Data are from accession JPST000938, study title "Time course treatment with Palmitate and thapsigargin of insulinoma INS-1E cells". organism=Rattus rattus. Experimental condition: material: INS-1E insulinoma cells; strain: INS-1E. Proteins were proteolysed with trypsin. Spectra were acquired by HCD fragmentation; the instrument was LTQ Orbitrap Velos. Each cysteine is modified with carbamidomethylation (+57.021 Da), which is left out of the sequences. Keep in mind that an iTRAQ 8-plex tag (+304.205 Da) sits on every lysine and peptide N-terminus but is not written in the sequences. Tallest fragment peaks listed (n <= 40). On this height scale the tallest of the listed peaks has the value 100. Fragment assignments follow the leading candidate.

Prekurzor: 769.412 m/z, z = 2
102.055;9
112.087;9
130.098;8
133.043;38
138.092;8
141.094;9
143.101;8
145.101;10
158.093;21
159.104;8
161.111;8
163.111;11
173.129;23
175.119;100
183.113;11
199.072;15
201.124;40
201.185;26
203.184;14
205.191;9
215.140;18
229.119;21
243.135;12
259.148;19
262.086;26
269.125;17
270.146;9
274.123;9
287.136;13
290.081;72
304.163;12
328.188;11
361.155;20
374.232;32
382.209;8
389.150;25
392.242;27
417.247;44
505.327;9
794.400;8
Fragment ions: y1 175.119 | y2 304.163 | y3 417.247 | b1 392.242 | b2 505.327 | b4 794.400 | y1-NH3 158.093 | y2-NH3 287.136 | internal-VLD 328.188 | internal-CEV 389.150 | E immonium 102.055 | R-NH3 immonium 112.087 | C(cam) immonium 133.043
Candidate: SICEVLDLER
ID confidence: 99%
Mods: only the fixed ones | Chemical formula: C58[13C]7H112N17[15N]O22S | Bonds covered: 6 of 9